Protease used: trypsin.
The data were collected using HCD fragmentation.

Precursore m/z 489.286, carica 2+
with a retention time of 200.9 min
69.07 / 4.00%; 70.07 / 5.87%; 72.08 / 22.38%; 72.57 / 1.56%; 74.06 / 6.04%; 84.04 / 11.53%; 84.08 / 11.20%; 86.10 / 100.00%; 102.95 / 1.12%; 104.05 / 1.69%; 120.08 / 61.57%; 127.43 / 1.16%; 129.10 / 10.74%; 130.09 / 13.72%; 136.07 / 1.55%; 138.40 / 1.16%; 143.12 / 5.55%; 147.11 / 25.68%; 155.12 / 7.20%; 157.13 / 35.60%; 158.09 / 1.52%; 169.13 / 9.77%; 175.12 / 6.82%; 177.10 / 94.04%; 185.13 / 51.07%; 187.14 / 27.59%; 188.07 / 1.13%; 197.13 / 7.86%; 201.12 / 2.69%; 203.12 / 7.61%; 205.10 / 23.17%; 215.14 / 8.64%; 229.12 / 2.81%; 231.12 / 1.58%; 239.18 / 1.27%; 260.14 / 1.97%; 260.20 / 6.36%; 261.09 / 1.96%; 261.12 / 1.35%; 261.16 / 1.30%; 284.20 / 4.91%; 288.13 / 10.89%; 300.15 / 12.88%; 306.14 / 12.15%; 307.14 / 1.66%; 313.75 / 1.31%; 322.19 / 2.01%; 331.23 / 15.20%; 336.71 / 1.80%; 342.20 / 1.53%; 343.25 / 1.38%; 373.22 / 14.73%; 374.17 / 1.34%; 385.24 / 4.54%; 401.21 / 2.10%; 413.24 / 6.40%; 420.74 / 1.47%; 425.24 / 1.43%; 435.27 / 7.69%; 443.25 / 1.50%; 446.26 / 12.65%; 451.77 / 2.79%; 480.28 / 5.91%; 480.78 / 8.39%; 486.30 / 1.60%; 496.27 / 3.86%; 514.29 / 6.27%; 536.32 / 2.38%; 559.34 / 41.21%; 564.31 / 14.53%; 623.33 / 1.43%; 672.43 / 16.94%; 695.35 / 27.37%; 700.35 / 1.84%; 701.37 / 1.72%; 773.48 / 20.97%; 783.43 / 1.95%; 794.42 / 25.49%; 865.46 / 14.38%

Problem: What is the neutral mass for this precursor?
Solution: Neutral mass = 2 × (m/z − 1.00728) = 976.557 Da.

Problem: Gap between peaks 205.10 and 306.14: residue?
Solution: A gap of 101.04 fits threonine (T), residue mass 101.05.

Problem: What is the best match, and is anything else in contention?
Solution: GFTILDAIK
ID confidence: 99%

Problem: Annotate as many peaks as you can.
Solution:
86.10 L/I immonium
177.10 a2
120.08 F immonium
185.13 internal AI
559.34 y5
157.13 internal AI-CO
187.14 internal TI-CO
147.11 y1
205.10 b2
773.48 y7
672.43 y6
331.23 y3
130.09 y1-NH3
300.15 internal LDA
446.26 y4
306.14 b3
84.08 K-NH3 immonium
288.13 b3-H2O
129.10 y1-H2O
215.14 internal TI
197.13 internal TI-H2O
413.24 internal ILDA
260.20 y2
74.06 T immonium
480.28 precursor-H2O²⁺
229.12 internal LD
451.77 y8-H2O²⁺
201.12 internal LD-CO
401.21 b4-H2O
342.20 internal ILD

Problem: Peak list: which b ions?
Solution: b2 and b3.

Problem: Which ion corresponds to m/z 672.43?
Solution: Ion y6 is the peak at m/z 672.43: the last 6 residues (ILDAIK), charge 1+.